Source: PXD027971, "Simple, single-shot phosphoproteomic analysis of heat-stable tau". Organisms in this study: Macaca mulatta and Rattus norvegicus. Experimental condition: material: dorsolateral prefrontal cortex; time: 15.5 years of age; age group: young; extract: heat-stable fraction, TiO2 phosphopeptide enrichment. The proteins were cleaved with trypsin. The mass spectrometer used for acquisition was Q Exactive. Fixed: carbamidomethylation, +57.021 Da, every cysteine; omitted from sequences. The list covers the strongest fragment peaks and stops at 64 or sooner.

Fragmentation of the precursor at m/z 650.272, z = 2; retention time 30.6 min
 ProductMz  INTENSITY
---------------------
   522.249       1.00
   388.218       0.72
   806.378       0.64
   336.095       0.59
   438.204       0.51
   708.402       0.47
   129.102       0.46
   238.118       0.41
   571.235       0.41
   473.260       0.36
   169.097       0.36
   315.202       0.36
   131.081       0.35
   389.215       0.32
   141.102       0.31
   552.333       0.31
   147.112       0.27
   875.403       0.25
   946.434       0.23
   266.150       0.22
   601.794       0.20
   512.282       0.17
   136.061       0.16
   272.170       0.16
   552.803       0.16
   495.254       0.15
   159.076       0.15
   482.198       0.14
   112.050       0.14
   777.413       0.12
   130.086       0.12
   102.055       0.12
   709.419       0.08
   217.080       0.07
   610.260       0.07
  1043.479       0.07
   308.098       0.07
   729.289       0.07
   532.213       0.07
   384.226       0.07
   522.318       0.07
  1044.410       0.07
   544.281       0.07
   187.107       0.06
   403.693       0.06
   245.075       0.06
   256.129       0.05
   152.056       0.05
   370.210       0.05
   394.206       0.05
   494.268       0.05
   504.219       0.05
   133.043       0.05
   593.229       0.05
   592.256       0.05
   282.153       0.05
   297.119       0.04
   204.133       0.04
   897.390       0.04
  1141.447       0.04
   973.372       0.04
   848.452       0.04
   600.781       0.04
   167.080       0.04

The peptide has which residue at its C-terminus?
That is lysine (K).

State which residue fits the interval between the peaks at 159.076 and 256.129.
It works out to 97.053, which fits proline (P) (residue mass 97.053).

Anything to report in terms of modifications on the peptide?
Yes, it carries phosphorylation on S5 and phosphorylation on S9.

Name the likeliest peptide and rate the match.
1. SAPAS(+79.97)PVQS(+79.97)PAK (confidence 0.99)

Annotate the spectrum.
129.10 [y_1-H2O]; 130.09 [y_1-NH3]; 131.08 [a_2]; 141.10 [int AP-CO]; 147.11 [y_1]; 159.08 [b_2]; 169.10 [int AP]; 238.12 [b_3-H2O]; 256.13 [b_3]; 315.20 [y_3]; 336.10 [int PAS(+79.97)]; 384.23 [y_4-H3PO4]; 403.69 [y_7²⁺]; 438.20 [y_8-H3PO4²⁺]; 482.20 [y_4]; 512.28 [y_5-H3PO4]; 522.25 [y_10-H3PO4²⁺]; 532.21 [int PAS(+79.97)PV]; 571.24 [y_10²⁺]; 593.23 [y_5-NH3]; 610.26 [y_5]; 708.40 [y_7-H3PO4]; 806.38 [y_7]; 875.40 [y_8-H3PO4]; 946.43 [y_9-H3PO4]; 973.37 [y_8]; 1043.48 [y_10-H3PO4]; 1044.41 [y_9]

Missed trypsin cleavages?
None present.

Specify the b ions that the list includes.
b2 and b3.

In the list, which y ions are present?
y1, y3, y4, y5, y7, y8, y9 and y10.